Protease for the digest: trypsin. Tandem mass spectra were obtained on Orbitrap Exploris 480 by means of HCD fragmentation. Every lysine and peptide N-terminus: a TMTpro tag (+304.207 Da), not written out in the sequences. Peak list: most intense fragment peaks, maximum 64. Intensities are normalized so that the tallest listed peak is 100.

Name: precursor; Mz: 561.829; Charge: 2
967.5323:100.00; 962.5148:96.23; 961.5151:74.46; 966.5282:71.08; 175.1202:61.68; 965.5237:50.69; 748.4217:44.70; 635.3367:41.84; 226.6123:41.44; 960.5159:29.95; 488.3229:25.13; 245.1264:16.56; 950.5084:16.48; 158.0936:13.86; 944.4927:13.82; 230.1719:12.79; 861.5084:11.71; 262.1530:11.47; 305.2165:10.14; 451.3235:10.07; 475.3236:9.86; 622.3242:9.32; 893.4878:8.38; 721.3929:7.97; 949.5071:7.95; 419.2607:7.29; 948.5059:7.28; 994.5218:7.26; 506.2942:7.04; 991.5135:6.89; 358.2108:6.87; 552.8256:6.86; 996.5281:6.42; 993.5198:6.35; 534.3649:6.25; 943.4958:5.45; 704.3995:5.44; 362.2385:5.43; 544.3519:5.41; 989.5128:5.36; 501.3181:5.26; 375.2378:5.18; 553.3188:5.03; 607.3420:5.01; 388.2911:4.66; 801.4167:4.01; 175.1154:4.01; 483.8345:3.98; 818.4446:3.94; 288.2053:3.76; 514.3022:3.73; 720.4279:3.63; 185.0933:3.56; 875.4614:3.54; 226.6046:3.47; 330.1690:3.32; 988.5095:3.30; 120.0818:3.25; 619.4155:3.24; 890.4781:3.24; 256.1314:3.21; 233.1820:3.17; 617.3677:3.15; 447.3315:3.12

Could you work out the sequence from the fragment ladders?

The 2+ precursor ion, m/z 561.829, has neutral mass 1121.643 Da.

From the C-terminus, the y series, with water plus one proton (19.018) as its origin:
y1 175.1202: +156.1024 = R
y2 262.1530: +87.0328 = S
y3 375.2378: +113.0848 = L/I
y4 488.3229: +113.0851 = L/I
y5 617.3677: +129.0448 = E
y6 704.3995: +87.0318 = S
From the final y ion to the full peptide (MH+): 418.25 = N with the terminal +304.21

b ions read from the N-terminal end; the starting point is a proton (1.007):
b1 419.2607: +418.2534 = N with the terminal +304.21
b2 506.2942: +87.0335 = S
b3 635.3367: +129.0425 = E
b4 748.4217: +113.0850 = L/I
b5 861.5084: +113.0867 = L/I
Whole peptide (MH+, less water) minus the last b ion: 243.13 = maybe R + S; order not shown

Peptide: NSELLSR | calculated mass: 1121.637 Da. The masses do not tell L from I, so that choice is not read from the ladders.

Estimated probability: 0.99
Peak assignments: [(158.0936, "y(1)-NH3"), (175.1202, "y(1)"), (245.1264, "y(2)-NH3"), (262.1530, "y(2)"), (305.2165, "whole tag"), (330.1690, "internal SEL"), (358.2108, "y(3)-NH3"), (375.2378, "y(3)"), (419.2607, "b(1)"), (488.3229, "y(4)"), (506.2942, "b(2)"), (552.8256, "prec-H2O^2+"), (553.3188, "prec-NH3^2+"), (607.3420, "a(3)"), (617.3677, "y(5)"), (635.3367, "b(3)"), (704.3995, "y(6)"), (720.4279, "a(4)"), (748.4217, "b(4)"), (861.5084, "b(5)")]